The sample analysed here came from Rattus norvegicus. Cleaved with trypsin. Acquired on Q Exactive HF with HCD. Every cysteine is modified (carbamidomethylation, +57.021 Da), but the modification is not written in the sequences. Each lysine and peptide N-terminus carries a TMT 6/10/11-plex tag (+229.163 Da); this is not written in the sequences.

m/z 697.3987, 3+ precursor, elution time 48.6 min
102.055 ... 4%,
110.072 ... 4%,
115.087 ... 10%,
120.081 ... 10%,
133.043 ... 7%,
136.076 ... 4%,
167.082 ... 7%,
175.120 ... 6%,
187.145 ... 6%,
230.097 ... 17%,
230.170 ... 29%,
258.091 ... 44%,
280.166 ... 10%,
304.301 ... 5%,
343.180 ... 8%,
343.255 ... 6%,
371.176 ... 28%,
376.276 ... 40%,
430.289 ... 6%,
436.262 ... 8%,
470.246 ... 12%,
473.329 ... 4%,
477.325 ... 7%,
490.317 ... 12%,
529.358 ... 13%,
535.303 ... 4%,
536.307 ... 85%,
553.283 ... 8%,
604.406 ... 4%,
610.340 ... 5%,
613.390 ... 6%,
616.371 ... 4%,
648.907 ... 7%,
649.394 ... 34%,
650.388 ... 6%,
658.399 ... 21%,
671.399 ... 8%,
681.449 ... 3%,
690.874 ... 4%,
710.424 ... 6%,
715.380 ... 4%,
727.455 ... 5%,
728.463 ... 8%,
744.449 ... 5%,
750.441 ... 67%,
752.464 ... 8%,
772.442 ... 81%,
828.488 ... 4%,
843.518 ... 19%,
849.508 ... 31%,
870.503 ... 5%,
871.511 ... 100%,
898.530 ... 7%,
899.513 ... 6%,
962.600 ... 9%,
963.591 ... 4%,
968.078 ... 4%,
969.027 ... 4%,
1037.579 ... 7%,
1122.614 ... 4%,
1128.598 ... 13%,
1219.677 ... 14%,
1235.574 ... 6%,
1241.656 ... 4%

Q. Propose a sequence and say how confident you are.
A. LSVENVPCIVTLCK 0.99

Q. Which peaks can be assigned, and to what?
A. {"y1": 376.276, "y2": 536.307, "y3": 649.394, "y4": 750.441, "y5": 849.508, "y6": 962.600, "y7": 1122.614, "y8": 1219.677, "y8^2": 610.340, "b1": 343.255, "b2": 430.289, "b3": 529.358, "b4": 658.399, "b5": 772.442, "b6": 871.511, "b8": 1128.598, "a5": 744.449, "a6": 843.518, "internal-PC-CO": 230.097, "internal-PC": 258.091, "internal-PCI": 371.176, "internal-VPCI": 470.246, "E immonium": 102.055, "C(cam) immonium": 133.043, "intact tag": 230.170}

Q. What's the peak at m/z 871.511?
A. The annotation at m/z 871.511 is b6, which stands for the first 6 residues (LSVENV), charge 1+.